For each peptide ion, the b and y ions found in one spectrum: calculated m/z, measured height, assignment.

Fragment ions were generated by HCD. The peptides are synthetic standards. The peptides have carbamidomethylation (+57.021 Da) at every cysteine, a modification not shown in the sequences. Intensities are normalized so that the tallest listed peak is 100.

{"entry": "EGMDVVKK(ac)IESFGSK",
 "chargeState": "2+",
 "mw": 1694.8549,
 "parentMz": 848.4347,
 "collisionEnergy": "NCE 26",
 "Mz": [1065.594,937.499,1164.662,783.913,525.267,654.309,532.207,767.393,291.166,632.369,689.882,631.276,433.139,755.403,1171.603,1042.560,438.235,929.476,1263.731,234.145,147.113,582.835,1378.758,533.301,759.371,187.071,1258.635,1405.703,1549.757],
 "int": [100,77,70,61,53,47,44,43,40,35,35,30,26,26,24,20,18,18,18,14,12,11,11,9,9,7,7,6,3],
 "label": ["y9","y8","y10","y14²⁺","y5","y6","b5","y7","y3","y11²⁺","y12²⁺","b6","b4","y13²⁺","b10","b9","y4","b8","y11","y2","y1","y10²⁺","y12","y9²⁺","b7","b2","b11","b12","b14"]}

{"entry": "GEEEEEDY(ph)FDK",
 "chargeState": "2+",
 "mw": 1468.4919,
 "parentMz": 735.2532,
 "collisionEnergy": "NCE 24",
 "Mz": [187.071,1025.350,1154.393,642.221,896.307,767.265,1283.435,316.114,445.157,262.140,409.208,147.113,652.238,574.199],
 "int": [100,100,87,78,75,72,44,43,42,36,35,34,26,20],
 "label": ["b2","y7","y8","y9²⁺","y6","y5","y9","b3","b4","y2","y3","y1","y4","b5"]}

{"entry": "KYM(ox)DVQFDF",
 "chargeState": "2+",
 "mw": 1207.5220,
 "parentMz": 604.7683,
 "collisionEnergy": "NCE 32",
 "Mz": [166.086,281.113,781.355,653.296,1043.450,554.228,439.201,928.423,428.182],
 "int": [100,66,58,55,33,28,13,13,7],
 "label": ["y1","y2","b6","b5","b8","b4","b3","b7","y3"]}

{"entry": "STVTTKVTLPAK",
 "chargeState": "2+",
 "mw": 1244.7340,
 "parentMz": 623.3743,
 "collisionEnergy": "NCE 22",
 "Mz": [315.203,529.334,931.546,958.593,628.403,857.545,479.800,756.498,1099.636,428.287,147.113,189.087,818.462,389.203,717.414,618.346,1057.662,579.858,490.251,288.155,218.150],
 "int": [100,86,58,56,40,36,32,29,22,21,20,20,20,19,18,14,13,12,6,5,3],
 "label": ["y3","y5","b9","y9","y6","y8","y9²⁺","y7","b11","y4","y1","b2","b8","b4","b7","b6","y10","y11²⁺","b5","b3","y2"]}

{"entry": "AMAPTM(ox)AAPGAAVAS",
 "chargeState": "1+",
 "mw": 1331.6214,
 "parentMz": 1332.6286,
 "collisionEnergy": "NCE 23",
 "Mz": [572.304,761.332,1156.549,1227.586,1059.514,986.443,1057.480,643.341,690.295,1130.551,714.378,915.406,619.258,858.385,861.413],
 "int": [100,60,40,30,24,22,20,16,11,9,4,4,2,2,2],
 "label": ["y7","b8","b13","b14","y12","b11","b12","y8","b7","y13","y9","b10","b6","b9","y10"]}

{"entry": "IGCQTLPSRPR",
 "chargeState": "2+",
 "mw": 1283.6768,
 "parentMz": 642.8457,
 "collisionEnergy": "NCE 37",
 "Mz": [175.119,612.358,272.172,586.304,331.143,826.489,557.793,306.682,725.442],
 "int": [100,63,62,44,21,19,18,11,11],
 "label": ["y1","y5","y2","y10²⁺","b3","y7","y9²⁺","y5²⁺","y6"]}

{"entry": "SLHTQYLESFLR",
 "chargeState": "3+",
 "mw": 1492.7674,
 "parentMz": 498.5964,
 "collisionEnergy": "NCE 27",
 "Mz": [651.346,522.303,730.352,567.289,435.271,764.430,288.203,175.119,843.436,365.680,422.222,338.182,439.230,972.479,218.139,261.655,284.148,927.493,382.719,486.743],
 "int": [100,64,57,22,13,13,10,9,9,7,4,3,3,3,2,2,2,2,1,1],
 "label": ["y5","y4","b6","b5","y3","y6","y2","y1","b7","b6²⁺","b7²⁺","b3","b4","b8","y3²⁺","y4²⁺","b5²⁺","y7","y6²⁺","b8²⁺"]}

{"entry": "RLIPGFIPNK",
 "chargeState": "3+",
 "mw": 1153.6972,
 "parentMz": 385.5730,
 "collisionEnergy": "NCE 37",
 "Mz": [358.208,537.351,383.277,270.192,261.156,147.113,684.419,471.293,179.608,480.329,675.382],
 "int": [100,66,64,50,46,23,23,8,3,2,2],
 "label": ["y3","b5","b3","b2","y2","y1","b6","y4","y3²⁺","b4","y6"]}